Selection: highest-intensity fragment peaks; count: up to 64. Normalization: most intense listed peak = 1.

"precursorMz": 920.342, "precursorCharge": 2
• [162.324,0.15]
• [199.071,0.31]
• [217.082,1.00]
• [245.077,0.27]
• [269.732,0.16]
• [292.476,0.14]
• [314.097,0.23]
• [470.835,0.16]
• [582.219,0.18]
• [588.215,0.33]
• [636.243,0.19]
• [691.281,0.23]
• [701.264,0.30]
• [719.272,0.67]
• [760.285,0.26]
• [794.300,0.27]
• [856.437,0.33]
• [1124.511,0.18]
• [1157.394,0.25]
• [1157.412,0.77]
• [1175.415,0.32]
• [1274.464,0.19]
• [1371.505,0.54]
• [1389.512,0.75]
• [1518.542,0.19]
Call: EDAEHHPDEDVDESES [strong, 90%]
PTMs: none
Elemental formula: C72H102N20O37
Explained intensity: 70%
Source protein: Crooked neck-like protein 1 (CRNKL1, Q9BZJ0)
Position in protein: 833-848
Organism: Homo sapiens
Peak labels:
• [162.324,0.15] none
• [199.071,0.31] none
• [217.082,1.00] a2
• [245.077,0.27] b2
• [269.732,0.16] none
• [292.476,0.14] none
• [314.097,0.23] none
• [470.835,0.16] none
• [582.219,0.18] b5
• [588.215,0.33] b10++
• [636.243,0.19] none
• [691.281,0.23] a6
• [701.264,0.30] b6-H2O
• [719.272,0.67] b6
• [760.285,0.26] none
• [794.300,0.27] b14-H2O++
• [856.437,0.33] none
• [1124.511,0.18] none
• [1157.394,0.25] none
• [1157.412,0.77] b10-H2O
• [1175.415,0.32] b10
• [1274.464,0.19] none
• [1371.505,0.54] b12-H2O
• [1389.512,0.75] b12
• [1518.542,0.19] b13

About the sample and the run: The sample originates from Homo sapiens. Experimental condition: material: cells; extract: streptavidin pull-down of biotinylated proteins. The protease here was trypsin. Tandem mass spectra were obtained on Q Exactive HF. Peaks come from MaxQuant's processed lists, in which most multiply charged fragments are given as 1+.